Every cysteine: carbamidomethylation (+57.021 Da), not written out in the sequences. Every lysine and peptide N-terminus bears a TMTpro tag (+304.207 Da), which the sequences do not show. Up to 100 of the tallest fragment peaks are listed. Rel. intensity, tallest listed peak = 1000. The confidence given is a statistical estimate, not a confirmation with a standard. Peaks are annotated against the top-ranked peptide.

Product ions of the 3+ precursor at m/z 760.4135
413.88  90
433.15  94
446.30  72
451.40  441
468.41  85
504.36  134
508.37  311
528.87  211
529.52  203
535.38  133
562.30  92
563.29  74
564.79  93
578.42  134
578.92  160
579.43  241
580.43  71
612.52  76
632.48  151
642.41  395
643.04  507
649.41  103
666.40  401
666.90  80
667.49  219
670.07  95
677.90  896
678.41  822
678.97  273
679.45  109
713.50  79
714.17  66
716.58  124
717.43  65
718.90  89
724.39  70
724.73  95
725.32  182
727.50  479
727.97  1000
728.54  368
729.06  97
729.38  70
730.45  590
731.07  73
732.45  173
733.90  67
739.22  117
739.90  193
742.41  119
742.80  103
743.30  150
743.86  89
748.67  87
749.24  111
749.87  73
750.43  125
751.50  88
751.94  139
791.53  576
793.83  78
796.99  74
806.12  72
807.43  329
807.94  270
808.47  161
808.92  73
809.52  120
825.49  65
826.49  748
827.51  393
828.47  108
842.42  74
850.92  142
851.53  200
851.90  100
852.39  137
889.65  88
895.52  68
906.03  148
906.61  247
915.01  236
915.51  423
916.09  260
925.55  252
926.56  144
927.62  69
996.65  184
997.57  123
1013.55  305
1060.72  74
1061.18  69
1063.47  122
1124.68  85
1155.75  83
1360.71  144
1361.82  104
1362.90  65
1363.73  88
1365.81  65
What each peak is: 451.40: y1 | 579.43: y2 | 666.40: y3 | 826.49: y4 | 413.88: y4++ | 925.55: y5 | 996.65: y6 | 1124.68: y7 | 612.52: y8++ | 670.07: y9++ | 528.87: b7++ | 1155.75: b8 | 578.42: b8++ | 677.90: b10++ | 727.50: b11++ | 807.43: b12++ | 850.92: b13++ | 915.01: b14++ | 649.41: y3-NH3 | 906.03: b14-H2O++ | 642.41: a3 or b9++ | 580.43: y2 isotope | 827.51: y4 isotope | 926.56: y5 isotope | 997.57: y6 isotope
Best hit: VHESLADVQAVCSQK
ID confidence: confident, 99%
Intensity explained: 34%; Backbone bonds with an ion: 9 of 14; Species: Bos taurus; Observed mass: 2278.219 Da

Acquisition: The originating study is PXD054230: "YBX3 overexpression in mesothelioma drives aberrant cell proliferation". Origin (species): Homo sapiens. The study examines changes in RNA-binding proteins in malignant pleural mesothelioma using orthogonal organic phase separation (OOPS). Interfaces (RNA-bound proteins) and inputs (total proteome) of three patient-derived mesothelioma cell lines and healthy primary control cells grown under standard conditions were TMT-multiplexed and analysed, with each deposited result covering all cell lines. The sample: material: cultured cells; extract: OOPS interface (RNA-bound proteins); mixed conditions: mesothelioma patient-derived cell lines 7T, 8T, 13T and healthy primary control cells. Proteolysis was carried out with trypsin. Acquisition: CID on Orbitrap Fusion Lumos. The fragment scans are low resolution (about ±0.5 m/z).